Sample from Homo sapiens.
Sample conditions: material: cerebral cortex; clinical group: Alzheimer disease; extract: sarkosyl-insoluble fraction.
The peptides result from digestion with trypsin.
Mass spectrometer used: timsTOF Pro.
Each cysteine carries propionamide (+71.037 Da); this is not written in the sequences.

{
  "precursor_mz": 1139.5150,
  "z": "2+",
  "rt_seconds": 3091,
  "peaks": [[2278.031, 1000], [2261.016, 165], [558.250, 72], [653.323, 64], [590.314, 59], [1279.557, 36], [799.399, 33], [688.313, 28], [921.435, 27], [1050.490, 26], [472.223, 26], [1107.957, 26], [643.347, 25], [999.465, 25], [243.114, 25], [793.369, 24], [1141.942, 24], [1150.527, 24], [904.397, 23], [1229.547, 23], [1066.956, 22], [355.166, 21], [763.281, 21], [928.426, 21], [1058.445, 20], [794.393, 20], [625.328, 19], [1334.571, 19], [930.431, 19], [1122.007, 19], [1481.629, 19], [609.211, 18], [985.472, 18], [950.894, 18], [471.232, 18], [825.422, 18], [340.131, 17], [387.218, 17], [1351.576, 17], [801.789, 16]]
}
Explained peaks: y5 at 590.314, y10 at 1150.527, y11 at 1279.557, y16++ at 904.397, b2 at 243.114, b5 at 558.250, b7 at 799.399, b8 at 928.426, b9 at 999.465, b11 at 1229.547, y6-NH3 at 688.313, b3-H2O at 340.131, b6-H2O at 653.323, p at 2278.031
Candidate: NQDLSLQEAETEQSDTLDNK
Probability: 90%
Modifications: none
Molecular formula: C91H148N26O42
Monoisotopic mass: 2277.0244 Da
Intensity explained: 68%
Protein match: Rho GTPase-activating protein 21 (ARHGAP21, Q5T5U3)
Residues: 713-732
Taxon: Homo sapiens
Residues the ladder does not order: N1-Q2, D3-L4, L6-Q7, E12-D15, T16-K20